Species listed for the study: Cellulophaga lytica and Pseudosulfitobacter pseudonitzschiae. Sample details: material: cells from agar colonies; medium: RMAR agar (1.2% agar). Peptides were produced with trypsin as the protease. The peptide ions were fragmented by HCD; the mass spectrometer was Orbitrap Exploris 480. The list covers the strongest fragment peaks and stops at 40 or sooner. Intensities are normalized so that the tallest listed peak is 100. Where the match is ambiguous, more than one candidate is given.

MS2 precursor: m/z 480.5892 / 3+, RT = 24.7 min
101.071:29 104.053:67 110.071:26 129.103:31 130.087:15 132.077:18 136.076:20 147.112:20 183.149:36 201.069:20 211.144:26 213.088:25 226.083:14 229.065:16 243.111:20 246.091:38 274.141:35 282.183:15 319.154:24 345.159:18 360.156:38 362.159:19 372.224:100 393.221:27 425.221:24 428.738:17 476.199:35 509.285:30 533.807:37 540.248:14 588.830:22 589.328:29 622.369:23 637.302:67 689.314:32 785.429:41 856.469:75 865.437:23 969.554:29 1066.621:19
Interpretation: MNQPLAYIHPGAK
Confidence: 0.99
Mods: none | Formula: C65H102N18O17S | Calculated mass: 1438.7391 Da | Precursor error: +4.6 ppm | Bonds covered: 9 of 12 | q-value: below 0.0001 | Species: Cellulophaga lytica
Annotation: 147.112: y1 +K, 372.224: y4 +PGA, 509.285: y5 +H, 622.369: y6 +I, 785.429: y7 +Y, 393.221: y7 2+, 856.469: y8 +A, 428.738: y8 2+, 969.554: y9 +L, 533.807: y10 2+ +P, 246.091: b2 +MN, 129.103: y1-H2O, 130.087: y1-NH3, 589.328: y11-NH3 2+, 229.065: b2-NH3, 183.149: PL-CO internal, 211.144: PL internal, 243.111: NQ internal, 282.183: PLA internal, 101.071: Imm-Q, 104.053: Imm-M, 110.071: Imm-H, 136.076: Imm-Y
Probably mixed in: SHHNVGGLPDFMK [z=3] - 362.159: b3, 425.221: y3, 476.199: b4, 540.248: y4, 637.302: y5, 689.314: b7